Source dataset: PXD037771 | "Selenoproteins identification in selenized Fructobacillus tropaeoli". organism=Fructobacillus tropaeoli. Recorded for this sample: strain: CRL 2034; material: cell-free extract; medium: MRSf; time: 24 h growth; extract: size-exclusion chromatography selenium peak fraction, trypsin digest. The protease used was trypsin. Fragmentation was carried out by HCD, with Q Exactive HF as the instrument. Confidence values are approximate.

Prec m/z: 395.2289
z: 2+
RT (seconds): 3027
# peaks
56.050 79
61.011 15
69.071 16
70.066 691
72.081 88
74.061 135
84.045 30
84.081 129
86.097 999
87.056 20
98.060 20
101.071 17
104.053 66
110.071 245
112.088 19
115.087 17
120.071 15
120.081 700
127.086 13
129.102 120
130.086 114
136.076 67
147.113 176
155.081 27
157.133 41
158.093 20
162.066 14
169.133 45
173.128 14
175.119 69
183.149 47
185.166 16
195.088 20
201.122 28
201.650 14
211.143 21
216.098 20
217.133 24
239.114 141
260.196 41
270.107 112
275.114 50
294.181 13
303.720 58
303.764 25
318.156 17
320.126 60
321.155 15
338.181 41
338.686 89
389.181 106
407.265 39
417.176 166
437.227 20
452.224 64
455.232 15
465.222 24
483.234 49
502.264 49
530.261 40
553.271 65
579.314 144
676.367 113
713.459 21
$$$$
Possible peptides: {"LPGDFIK": "95%"}
Mods: none | Chemical formula: C38H60N8O10 | Mass error: +0.0 ppm | Bond coverage: 5 of 6 | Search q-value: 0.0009 | Protein match: Pseudouridine synthase (FTRO_0030230, A0A3F3HEW0) | Protein positions: 188-194 | Organism: Fructobacillus tropaeoli
Peak annotations: {"70.066": "immonium P", "84.081": "immonium K-17", "86.097": "immonium L/I", "120.081": "immonium F", "127.086": "internal PG-28", "129.102": "y1-18", "130.086": "y1-17", "147.113": "y1", "155.081": "internal PG", "183.149": "a2", "211.143": "b2", "260.196": "y2", "270.107": "internal PGD", "320.126": "internal GDF", "338.686": "y6(2+)", "407.265": "y3", "417.176": "internal PGDF", "502.264": "a5", "530.261": "b5", "579.314": "y5", "676.367": "y6"}